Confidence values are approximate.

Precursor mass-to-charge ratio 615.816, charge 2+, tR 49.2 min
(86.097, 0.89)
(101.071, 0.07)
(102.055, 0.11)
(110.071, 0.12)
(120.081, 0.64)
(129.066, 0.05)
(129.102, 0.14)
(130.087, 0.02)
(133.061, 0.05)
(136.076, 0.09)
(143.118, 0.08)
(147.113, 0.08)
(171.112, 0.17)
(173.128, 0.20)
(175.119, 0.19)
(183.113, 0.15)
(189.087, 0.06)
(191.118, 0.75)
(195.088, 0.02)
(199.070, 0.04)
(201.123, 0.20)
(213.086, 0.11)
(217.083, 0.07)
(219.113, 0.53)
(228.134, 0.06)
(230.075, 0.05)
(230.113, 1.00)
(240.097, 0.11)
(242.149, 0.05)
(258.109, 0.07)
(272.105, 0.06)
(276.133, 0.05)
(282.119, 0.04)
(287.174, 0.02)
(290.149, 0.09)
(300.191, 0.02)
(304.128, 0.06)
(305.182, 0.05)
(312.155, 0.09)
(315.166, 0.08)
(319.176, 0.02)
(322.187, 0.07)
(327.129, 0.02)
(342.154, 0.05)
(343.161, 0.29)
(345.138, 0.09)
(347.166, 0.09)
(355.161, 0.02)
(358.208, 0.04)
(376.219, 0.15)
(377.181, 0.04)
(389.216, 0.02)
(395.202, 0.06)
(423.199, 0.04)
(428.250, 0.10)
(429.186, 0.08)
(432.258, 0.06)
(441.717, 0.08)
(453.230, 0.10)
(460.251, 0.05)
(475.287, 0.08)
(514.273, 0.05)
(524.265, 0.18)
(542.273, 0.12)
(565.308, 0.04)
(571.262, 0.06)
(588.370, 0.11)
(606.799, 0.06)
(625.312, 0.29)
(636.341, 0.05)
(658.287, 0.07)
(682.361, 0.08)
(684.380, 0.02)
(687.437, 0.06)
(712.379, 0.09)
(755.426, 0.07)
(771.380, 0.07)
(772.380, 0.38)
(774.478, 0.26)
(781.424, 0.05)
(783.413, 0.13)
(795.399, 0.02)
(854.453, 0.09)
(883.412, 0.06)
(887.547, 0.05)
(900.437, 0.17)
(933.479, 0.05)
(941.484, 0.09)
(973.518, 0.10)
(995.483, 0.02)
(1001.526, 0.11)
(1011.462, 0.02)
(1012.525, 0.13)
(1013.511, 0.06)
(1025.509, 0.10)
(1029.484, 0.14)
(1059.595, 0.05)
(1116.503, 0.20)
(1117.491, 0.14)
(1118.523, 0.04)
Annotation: 133.061 y(1); 230.113 y(2); 377.181 y(3); 571.262 y(5); 658.287 y(6); 771.380 y(7); 941.484 y(9); 1012.525 y(10); 219.113 b(2); 290.149 b(3); 347.166 b(4); 460.251 b(5); 854.453 b(9); 1001.526 b(10); 213.086 y(2)-NH3; 995.483 y(10)-NH3; 191.118 a(2); 319.176 a(4); 432.258 a(5); 973.518 a(10); 101.071 AG-CO internal; 129.066 AG internal; 143.118 GI-CO internal; 171.112 GI internal; 173.128 IS-CO internal; 183.113 IS-H2O internal; 195.088 HG internal; 201.123 IS internal; 242.149 AGI internal; 276.133 FAG internal; 282.119 SHG internal; 342.154 HGF internal; 389.216 FAGI internal; 395.202 ISHG internal; 429.186 SHGF internal; 86.097 Imm-L/I; 110.071 Imm-H; 120.081 Imm-F
Peptide call: AFAGIISHGFPN, 99%
PTMs: none | Formula: C58H83N15O15 | Cleavages seen: 9 of 11 | Protein: Cytochrome b-c1 complex subunit 8 (PSYICH_LOCUS4723, A0A9P0G8J7) | Protein positions: 26-37 | Organism: Psylliodes chrysocephalus | Peptide ends: one end was not made by the enzyme

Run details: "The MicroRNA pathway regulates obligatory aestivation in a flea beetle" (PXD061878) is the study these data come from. Material from Psylliodes chrysocephalus was analysed. Sample details: material: whole body, adult females (pool of 4). Cleaved with trypsin. Recorded with HCD fragmentation (instrument: Q Exactive).